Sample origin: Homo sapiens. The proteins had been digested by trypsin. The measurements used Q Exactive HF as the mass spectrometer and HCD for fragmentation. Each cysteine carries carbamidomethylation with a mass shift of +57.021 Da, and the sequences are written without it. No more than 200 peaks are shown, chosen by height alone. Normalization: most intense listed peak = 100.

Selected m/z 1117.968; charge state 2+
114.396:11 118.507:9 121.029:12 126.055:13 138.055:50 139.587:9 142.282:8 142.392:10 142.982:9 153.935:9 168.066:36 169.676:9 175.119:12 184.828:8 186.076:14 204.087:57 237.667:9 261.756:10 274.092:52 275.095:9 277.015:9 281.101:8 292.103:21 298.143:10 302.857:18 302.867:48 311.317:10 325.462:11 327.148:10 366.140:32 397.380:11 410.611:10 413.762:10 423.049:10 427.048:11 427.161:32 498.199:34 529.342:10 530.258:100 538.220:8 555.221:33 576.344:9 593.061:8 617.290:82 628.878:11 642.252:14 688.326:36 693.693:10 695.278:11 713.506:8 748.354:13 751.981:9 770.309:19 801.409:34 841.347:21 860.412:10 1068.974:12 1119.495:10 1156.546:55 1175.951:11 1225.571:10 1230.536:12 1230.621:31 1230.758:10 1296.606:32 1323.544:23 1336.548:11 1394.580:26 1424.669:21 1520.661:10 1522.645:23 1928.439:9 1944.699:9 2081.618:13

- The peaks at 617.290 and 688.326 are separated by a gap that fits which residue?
  The separation is 71.036, consistent with alanine (A) at residue mass 71.037.

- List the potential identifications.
  [-17.0265]-QWEAGSAGAAS[+79.9663]PEELASPEER (0.99)

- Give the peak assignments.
  - y1, 175.119
- y4, 530.258
- y5, 617.290
- y6, 688.326
- y7, 801.409
- y10, 1156.546
- y11, 1323.544
- y12, 1394.580
- y14, 1522.645
- b3, 427.161
- b4, 498.199
- b5, 555.221
- b6, 642.252
- b8, 770.309
- b9, 841.347
- y11-H3PO4, 1225.571
- y12-H3PO4, 1296.606
- y14-H3PO4, 1424.669
- y15-H3PO4(2+), 748.354
- b7-H2O, 695.278
- b14-H3PO4, 1336.548
- b16-H3PO4, 1520.661
- p-H3PO4(2+), 1068.974